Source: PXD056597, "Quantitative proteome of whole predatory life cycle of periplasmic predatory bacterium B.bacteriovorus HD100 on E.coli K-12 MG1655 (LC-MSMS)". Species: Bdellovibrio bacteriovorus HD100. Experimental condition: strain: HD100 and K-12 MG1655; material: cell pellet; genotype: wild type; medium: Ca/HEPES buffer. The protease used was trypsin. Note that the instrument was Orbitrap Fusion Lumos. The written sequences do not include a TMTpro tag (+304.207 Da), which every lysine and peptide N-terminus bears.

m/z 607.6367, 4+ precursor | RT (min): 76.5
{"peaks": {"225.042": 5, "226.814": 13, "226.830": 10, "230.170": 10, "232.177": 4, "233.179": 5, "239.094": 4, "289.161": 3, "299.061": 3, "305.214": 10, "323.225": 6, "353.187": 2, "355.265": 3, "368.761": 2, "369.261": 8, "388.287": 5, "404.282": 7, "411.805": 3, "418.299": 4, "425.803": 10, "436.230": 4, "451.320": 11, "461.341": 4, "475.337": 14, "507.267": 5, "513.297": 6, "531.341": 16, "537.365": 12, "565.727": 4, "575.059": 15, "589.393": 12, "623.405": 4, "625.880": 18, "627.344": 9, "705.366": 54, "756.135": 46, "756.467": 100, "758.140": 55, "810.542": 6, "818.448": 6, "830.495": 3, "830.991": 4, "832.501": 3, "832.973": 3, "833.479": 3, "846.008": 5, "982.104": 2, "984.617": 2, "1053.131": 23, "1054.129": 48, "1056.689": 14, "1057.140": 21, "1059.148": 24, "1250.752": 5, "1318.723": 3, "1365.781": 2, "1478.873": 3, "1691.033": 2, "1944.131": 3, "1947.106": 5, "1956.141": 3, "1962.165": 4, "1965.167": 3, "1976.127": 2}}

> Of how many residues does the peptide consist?
The peptide has 14 residues.

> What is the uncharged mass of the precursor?
2426.518 Da, the result of (m/z minus 1.00728) times 4.

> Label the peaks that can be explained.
[(289.161, "y3"), (305.214, "tag ion"), (353.187, "y7 2+"), (369.261, "b1 2+"), (425.803, "b2 2+"), (436.230, "y4"), (475.337, "b3 2+"), (507.267, "y5"), (537.365, "b6 3+"), (575.059, "b7 3+"), (589.393, "b5 2+"), (625.880, "y9 2+"), (705.366, "y7"), (818.448, "y8"), (846.008, "y13 2+"), (1250.752, "y9"), (1365.781, "y10"), (1478.873, "y11")]

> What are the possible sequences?
KLVLDKIPTAFGGR (almost certain, 99%)

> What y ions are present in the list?
y3, y4, y5, y7, y8, y9, y10, y11 and y13.

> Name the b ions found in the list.
b1, b2, b3, b5, b6 and b7.

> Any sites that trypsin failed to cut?
2 missed, following K1 and K6.